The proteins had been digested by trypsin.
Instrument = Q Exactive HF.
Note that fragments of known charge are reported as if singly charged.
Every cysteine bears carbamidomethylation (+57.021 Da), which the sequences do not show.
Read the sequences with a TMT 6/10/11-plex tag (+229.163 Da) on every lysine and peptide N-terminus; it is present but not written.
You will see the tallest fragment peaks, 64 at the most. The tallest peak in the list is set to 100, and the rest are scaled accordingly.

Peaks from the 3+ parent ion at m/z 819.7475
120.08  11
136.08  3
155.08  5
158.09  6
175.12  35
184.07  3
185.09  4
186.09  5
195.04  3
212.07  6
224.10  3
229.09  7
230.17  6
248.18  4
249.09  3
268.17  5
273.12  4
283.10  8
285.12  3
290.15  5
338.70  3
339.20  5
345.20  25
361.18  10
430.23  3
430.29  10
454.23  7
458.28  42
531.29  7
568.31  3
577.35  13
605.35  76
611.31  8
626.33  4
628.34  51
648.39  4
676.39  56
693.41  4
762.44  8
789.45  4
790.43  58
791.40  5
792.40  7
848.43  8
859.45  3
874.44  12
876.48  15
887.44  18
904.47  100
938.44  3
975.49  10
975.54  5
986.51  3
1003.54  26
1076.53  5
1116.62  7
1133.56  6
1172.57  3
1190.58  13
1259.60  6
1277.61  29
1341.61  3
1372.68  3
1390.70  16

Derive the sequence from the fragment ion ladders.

Precursor m/z 819.7475 at 3+ works out to 2456.221 Da neutral mass.

The y ladder begins at 19.018 (water plus a proton) and is read from the C-terminus:
y1 175.12: +156.10 = R
y2 290.15: +115.03 = D
y3 361.18: +71.03 = A
y5 531.29: +170.11 = a gap that could be A + V, or G + L/I
y6 628.34: +97.05 = P
y7 791.40: +163.06 = Y
y8 938.44: +147.04 = M(+15.99)
y? 1341.61: +403.17 = a gap, left open
The whole peptide (MH+) lies 1115.62 above the last y ion, matching a gap, left open

Beginning at a proton (1.007), read the b ions from the N-terminus:
b1 345.20: +344.19 = D with the terminal +229.16
b2 458.28: +113.08 = L/I
b3 605.35: +147.07 = F
b4 676.39: +71.04 = A
b5 790.43: +114.04 = N
b6 904.47: +114.04 = N
b7 1003.54: +99.07 = V
b8 1116.62: +113.08 = L/I

That gives DLFANNVL[403.17 Da]M(ox)YP[170.11 Da]ADR; these steps do not settle the rest. Mass does not tell L from I, so L stands for either.

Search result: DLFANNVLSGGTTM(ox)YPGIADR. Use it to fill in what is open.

403.17: SGGTT, 403.170 by calculation
170.11: GI, 170.106 by calculation
The whole peptide comes to 2456.221 Da, against 2456.221 measured.

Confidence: 99%
Fragment matches: y1 at 175.12 | y2 at 290.15 | y3 at 361.18 | y5 at 531.29 | y6 at 628.34 | y7 at 791.40 | y8 at 938.44 | y13 at 1341.61 | b1 at 345.20 | b2 at 458.28 | b3 at 605.35 | b4 at 676.39 | b5 at 790.43 | b6 at 904.47 | b7 at 1003.54 | b8 at 1116.62 | y1-NH3 at 158.09 | y2-NH3 at 273.12 | y6-NH3 at 611.31 | y8-CH4SO at 874.44 | y9-CH4SO at 975.49 | y10-CH4SO at 1076.53 | y11-CH4SO at 1133.56 | y12-CH4SO at 1190.58 | y13-CH4SO at 1277.61 | y14-CH4SO at 1390.70 | b6-NH3 at 887.44 | b7-NH3 at 986.51 | a2 at 430.29 | a3 at 577.35 | a4 at 648.39 | a5 at 762.44 | a6 at 876.48 | a7 at 975.54 | internal PG at 155.08 | internal AN at 186.09 | internal NN at 229.09 | internal TM(ox) at 249.09 | internal PGI at 268.17 | internal PGIA at 339.20 | internal PGIAD at 454.23 | imm F at 120.08 | imm Y at 136.08 | intact tag at 230.17